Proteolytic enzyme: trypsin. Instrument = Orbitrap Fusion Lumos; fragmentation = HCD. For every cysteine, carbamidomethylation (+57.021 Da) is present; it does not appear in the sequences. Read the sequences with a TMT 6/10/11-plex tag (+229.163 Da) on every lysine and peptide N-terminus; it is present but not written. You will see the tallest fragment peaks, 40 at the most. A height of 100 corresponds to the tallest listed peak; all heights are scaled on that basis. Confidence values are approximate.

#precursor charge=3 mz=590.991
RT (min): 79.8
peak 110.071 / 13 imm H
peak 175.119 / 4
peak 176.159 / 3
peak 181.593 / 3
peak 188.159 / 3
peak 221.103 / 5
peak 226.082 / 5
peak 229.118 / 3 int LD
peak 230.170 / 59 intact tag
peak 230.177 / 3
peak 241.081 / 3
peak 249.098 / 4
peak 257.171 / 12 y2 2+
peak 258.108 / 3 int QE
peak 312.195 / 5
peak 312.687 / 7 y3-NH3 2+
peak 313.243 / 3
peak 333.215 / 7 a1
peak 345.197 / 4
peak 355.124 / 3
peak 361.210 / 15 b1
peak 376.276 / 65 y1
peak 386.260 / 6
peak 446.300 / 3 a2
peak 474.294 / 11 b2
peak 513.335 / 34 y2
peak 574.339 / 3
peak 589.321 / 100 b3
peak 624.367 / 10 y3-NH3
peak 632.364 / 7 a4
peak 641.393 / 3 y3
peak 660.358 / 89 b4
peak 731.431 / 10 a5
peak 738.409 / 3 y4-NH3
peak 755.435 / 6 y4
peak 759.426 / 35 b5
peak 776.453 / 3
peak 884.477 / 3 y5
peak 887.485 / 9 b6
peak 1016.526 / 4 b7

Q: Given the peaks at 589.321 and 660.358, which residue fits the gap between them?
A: Observed difference: 71.037. Matching residue: alanine (A). Residue mass: 71.037.

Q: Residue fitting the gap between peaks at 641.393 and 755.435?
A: They sit 114.042 apart, and that matches asparagine (N) (residue mass 114.043).

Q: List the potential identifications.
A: MLDAVQENQHK
Confidence: firm
Other possibilities: none

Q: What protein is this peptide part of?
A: Serum deprivation-response protein (A0A8D0IRC1), residues 68 to 78 (not unique: other genes encoding it, 2).

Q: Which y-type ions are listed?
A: y1, y2, y3, y4 and y5.